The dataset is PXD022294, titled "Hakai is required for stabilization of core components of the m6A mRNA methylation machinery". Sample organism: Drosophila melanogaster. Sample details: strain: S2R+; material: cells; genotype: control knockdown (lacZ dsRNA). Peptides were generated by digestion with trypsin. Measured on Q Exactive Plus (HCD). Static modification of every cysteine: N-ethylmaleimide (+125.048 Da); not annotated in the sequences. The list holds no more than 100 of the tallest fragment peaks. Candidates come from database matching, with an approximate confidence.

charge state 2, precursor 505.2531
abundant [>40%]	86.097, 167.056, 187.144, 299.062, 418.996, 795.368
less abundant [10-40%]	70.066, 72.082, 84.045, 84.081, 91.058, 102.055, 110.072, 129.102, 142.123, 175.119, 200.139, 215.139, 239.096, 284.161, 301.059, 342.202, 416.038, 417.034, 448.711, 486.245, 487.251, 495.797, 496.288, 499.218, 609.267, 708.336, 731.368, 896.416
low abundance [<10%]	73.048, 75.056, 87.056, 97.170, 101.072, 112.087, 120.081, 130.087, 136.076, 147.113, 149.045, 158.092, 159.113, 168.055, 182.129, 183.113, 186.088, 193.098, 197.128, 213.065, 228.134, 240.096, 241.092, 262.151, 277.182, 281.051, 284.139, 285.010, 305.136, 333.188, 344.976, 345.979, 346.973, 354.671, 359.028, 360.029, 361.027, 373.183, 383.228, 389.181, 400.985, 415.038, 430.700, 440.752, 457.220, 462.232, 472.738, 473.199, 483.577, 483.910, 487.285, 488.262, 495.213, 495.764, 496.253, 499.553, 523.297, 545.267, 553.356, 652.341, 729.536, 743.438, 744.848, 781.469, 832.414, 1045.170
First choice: ITSVM(ox)EASR
P(correct): 99%
Modifications: oxidation on M5
Molecular formula: C40H72N12O16S
Error: +0.6 ppm
Intensity explained: 38%
Backbone bonds with an ion: 8 of 8
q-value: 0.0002
Species: Drosophila melanogaster
Measured neutral mass: 1008.492 Da
Residues whose order the peaks leave open: none
Assigned peaks: y1 +R at 175.119, y2 +S at 262.151, y3 +A at 333.188, y4 +E at 462.232, y5 +M(ox) at 609.267, y5++ at 305.136, y6 +V at 708.336, y6++ at 354.671, y7 +S at 795.368, y8 +T at 896.416, y8++ at 448.711, b2 +IT at 215.139, y1-NH3 at 158.092, y5-CH4SO at 545.267, y7-CH4SO at 731.368, y7-H2O++ at 389.181, y8-CH4SO at 832.414, b2-H2O at 197.128, b3-H2O at 284.161, b4-H2O at 383.228, a2 at 187.144, parent-H2O++ at 496.253, Imm-V at 72.082, Imm-E-H2O at 84.045, Imm-L/I at 86.097, Imm-E at 102.055, Imm-R-NH3 at 112.087